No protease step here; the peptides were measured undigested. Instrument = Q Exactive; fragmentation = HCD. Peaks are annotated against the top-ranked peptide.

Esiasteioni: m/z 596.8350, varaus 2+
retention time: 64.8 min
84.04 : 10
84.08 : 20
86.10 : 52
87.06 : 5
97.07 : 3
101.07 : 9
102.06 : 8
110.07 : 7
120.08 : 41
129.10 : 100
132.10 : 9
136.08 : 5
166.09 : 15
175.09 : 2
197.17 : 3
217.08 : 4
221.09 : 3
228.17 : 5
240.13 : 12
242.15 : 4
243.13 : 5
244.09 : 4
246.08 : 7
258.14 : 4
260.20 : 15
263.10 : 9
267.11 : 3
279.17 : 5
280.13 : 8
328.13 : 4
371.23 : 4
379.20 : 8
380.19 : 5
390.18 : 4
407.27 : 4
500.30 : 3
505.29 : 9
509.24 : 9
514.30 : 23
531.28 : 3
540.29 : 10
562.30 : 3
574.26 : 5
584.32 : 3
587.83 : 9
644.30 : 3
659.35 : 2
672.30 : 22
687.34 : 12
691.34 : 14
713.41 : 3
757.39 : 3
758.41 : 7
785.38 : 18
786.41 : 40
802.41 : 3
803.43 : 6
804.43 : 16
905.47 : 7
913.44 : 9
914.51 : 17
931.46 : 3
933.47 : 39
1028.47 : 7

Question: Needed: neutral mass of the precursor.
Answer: First m/z − 1.00728, then × 2: 1191.655 Da.

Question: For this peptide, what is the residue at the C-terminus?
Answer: Leucine or isoleucine, written L/I.

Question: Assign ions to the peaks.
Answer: y1+ +L = 132.10, y2+ +K = 260.20, b4+ = 562.30, b5+ +E = 691.34, b6+ +L = 804.43, b7+ +E = 933.47, y3-H2O+ = 371.23, a7+ = 905.47, precursor-H2O++ = 587.83, Imm-E-H2O = 84.04, Imm-K-NH3 = 84.08, Imm-L/I = 86.10, Imm-E = 102.06, Imm-Y = 136.08

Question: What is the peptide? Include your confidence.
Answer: REIYELEKL, 90%
Another precursor seems to contribute: LEHEYIQNF (2+, m/z 596.79): y1+ = 166.09, b2+ = 243.13, y2+ = 280.13, b3+ = 380.19, b4+ = 509.24, b5+ = 672.30, b6+ = 785.38, b7+ = 913.44